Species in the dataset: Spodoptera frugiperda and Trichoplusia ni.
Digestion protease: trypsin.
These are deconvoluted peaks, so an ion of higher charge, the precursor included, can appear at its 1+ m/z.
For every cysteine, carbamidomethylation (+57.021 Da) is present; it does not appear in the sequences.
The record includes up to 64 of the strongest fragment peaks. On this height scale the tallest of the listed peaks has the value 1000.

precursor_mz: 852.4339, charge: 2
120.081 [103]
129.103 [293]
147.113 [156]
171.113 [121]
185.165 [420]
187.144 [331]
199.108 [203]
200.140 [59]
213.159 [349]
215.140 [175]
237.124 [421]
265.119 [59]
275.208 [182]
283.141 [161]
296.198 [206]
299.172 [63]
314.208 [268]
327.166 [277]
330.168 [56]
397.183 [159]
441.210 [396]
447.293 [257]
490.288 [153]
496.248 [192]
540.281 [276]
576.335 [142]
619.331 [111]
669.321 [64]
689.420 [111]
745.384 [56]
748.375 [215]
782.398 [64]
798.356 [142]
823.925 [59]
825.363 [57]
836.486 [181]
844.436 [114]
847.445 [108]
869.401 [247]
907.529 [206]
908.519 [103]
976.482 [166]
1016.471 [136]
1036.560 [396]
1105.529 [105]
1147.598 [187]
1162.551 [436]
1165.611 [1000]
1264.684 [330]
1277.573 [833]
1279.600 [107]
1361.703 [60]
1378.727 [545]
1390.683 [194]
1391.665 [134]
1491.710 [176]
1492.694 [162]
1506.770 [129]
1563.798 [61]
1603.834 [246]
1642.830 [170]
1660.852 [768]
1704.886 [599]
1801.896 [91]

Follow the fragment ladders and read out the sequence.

The precursor appears at m/z 852.4339 with charge 2+; its neutral mass is 1702.853 Da.

y series from the C-terminal end, starting value H2O + H+ (19.018):
y1 147.113: +128.095 = K
y? 490.288: +343.175 = residues not identified by this step
y? 619.331: +129.043 = E
y? 748.375: +129.044 = E
y? 847.445: +99.070 = V
y? 976.482: +129.037 = E
y? 1105.529: +129.047 = E
y? 1162.551: +57.022 = G
y? 1277.573: +115.022 = a mass that would fit D
y? 1491.710: +214.137 = a gap that may be L/I + T (this step gives no order)
Step from the last y ion to MH+: 212.15 = a gap that may be L/I + V (this step gives no order)

The b series goes from the N-terminus, and its starting value is a proton (1.007):
b2 213.159: +212.152 = a gap that may be L/I + V (this step gives no order)
b3 314.208: +101.049 = T

The complement of y 1277.573 lies 113.09 from b 314.208: L/I

That gives [gap 212.152]TL[gap 115.022]GEEVEE[gap 343.175]K; these steps do not settle the rest. I and L are not distinguished.

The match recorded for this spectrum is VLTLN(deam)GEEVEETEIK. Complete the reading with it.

VL weighs 212.152, for the gap of 212.152.
N(deam) weighs 115.027, for the gap of 115.022.
TEI weighs 343.174, for the gap of 343.175.
Peptide mass: 1702.851 Da (calculated).

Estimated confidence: 99%
Interpreted peaks: y1 at 147.113, y4 at 490.288, y5 at 619.331, y6 at 748.375, y7 at 847.445, y8 at 976.482, y9 at 1105.529, y10 at 1162.551, y11 at 1277.573, y13 at 1491.710, b2 at 213.159, b3 at 314.208, y1-H2O at 129.103, b3-H2O at 296.198, a2 at 185.165, int TLN(deam) at 330.168